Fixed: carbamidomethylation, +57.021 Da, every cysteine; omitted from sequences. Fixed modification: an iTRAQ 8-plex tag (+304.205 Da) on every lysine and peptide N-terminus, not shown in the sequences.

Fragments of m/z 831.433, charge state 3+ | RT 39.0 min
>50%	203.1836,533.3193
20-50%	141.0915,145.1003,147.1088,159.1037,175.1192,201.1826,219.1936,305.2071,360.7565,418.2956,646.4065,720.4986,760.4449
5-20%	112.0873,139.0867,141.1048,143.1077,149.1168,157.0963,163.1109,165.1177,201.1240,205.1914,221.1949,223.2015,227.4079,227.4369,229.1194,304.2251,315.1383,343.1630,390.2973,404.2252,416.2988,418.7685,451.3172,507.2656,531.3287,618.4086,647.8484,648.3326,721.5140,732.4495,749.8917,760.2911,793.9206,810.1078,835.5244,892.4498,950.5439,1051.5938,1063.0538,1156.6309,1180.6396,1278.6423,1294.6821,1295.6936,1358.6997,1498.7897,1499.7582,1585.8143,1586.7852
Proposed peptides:
1. IDINM(+15.99)SGFNETDDLKR - firm, 99%
PTMs: oxidation on M5
Formula: C92[13C]14H174N28[15N]2O36S
Theoretical neutral mass: 2491.2838 Da
Explained intensity: 41%
Backbone bonds with an ion: 13 of 15
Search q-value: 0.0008
Source protein: Plastin-3 (PLS3, A0A452F6N4)
Location: 330-345
Observed mass: 2491.277 Da
Order not fixed by the main ion series: G7-F8, L14-K15
Fragment assignments: R-NH3 immonium (112.0873) | y1 (175.1192) | y3^2+ (360.7565) | a1 (390.2973) | b1 (418.2956) | b2 (533.3193) | a3 (618.4086) | b3 (646.4065) | y8^2+ (647.8484) | y3 (720.4986) | a4 (732.4495) | y10^2+ (749.8917) | b4 (760.4449) | y4 (835.5244) | y5 (950.5439) | y6 (1051.5938) | y7 (1180.6396) | y8 (1294.6821) | y8 M+1 (1295.6936) | y10 (1498.7897) | y11 (1585.8143)

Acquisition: Organism of origin: Capra hircus. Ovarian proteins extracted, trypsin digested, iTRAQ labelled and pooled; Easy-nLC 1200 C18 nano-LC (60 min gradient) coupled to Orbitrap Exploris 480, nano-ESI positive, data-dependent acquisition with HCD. The sample: strain: Anhui white goat; material: ovary; itraq mix: prepubertal and pubertal ovaries. Cleavage enzyme: trypsin.